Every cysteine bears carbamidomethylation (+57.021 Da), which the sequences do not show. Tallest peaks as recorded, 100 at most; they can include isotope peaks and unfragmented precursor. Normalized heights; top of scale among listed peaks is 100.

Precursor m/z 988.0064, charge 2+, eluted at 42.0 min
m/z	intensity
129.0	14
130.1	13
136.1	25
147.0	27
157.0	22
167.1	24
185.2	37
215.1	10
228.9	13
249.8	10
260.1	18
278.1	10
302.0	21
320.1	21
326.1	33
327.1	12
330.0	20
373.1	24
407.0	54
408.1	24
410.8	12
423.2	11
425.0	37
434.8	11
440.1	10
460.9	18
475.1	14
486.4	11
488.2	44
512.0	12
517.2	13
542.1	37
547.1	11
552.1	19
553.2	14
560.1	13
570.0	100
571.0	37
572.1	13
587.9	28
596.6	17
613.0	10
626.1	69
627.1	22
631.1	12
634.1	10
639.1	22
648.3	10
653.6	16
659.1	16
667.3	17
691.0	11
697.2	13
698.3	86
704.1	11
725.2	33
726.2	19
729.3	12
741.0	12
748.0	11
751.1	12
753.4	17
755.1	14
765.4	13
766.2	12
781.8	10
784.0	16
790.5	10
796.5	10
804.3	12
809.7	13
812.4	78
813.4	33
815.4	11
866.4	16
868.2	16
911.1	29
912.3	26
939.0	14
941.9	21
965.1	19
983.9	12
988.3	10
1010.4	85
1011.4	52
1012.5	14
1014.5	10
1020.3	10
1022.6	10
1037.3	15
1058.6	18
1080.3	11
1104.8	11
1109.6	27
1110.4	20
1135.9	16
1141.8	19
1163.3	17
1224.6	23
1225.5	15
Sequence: [Gln->pyro-Glu]-QEPSYYDVVVNPIDLLK
Match confidence: confident
Modified residues: cyclisation to pyroglutamate on the N-terminus | Formula: C92H139N19O29 | Precursor error: -0.2 ppm | Matched intensity: 39% | Cleavages seen: 10 of 16 | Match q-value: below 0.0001 | Neutral mass: 1973.998 Da | Stretches of unproven order: Q1-S4, P12-I13
Peaks accounted for:
  129.0 y1-H2O
  136.1 imm(Y)
  147.0 y1
  260.1 y2
  320.1 b3-H2O
  373.1 y3
  407.0 b4-H2O
  425.0 b4
  488.2 y4
  570.0 b5-H2O
  571.0 b5-H2O 13C
  698.3 y6
  751.1 b6
  812.4 y7
  813.4 y7 13C
  1010.4 y9
  1011.4 y9 13C
  1109.6 y10
  1110.4 y10 13C
  1224.6 y11
  1225.5 y11 13C

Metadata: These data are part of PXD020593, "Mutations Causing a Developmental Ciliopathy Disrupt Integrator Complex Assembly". The study's record names Drosophila melanogaster and Homo sapiens. The sample: strain: S2. Proteolytic enzyme: trypsin. Source instrument: Orbitrap Fusion. Fragments were measured at unit resolution, so match them within 0.5 m/z.